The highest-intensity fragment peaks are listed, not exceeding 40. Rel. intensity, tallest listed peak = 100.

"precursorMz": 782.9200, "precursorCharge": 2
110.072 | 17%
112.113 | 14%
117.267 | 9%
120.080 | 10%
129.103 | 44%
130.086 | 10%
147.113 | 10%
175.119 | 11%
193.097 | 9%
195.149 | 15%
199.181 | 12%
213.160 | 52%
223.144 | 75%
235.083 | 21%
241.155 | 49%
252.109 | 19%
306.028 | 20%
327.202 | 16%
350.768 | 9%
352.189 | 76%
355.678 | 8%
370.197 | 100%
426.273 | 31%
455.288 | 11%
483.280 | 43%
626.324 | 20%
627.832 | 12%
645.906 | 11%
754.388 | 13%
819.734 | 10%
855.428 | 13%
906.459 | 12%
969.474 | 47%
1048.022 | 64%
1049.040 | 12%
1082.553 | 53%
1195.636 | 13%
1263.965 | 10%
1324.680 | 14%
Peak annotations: 147.113 is y1+, 626.324 is y5+, 754.388 is y6+, 855.428 is y7+, 969.474 is y8+, 1082.553 is y9+, 1195.636 is y10+, 1324.680 is y11+, 241.155 is b2+, 370.197 is b3+, 483.280 is b4+, 129.103 is y1-H2O+, 130.086 is y1-NH3+, 223.144 is b2-H2O+, 352.189 is b3-H2O+, 112.113 is a1+, 213.160 is a2+, 455.288 is a4+, 110.072 is imm. H
Best candidate: [+26.0157]-LTEIINTQHENVK
Assignment confidence: 85%
Precursor mass error: -0.1 ppm
Intensity explained: 68%
Cleavages seen: 8 of 12
Protein: Glycerol-3-phosphate dehydrogenase [NAD(+)], cytoplasmic (GPD1, P21695)
Location: 50-62
Species: Homo sapiens
Residues whose order the peaks leave open: L1-T2, H9-V12

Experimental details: This sample is of Homo sapiens origin. Sample details: run type: fraction series; material: kidney cortex biopsy, pooled; fraction: gel slice 16. Protease: trypsin. For these measurements the instrument was Q Exactive HF.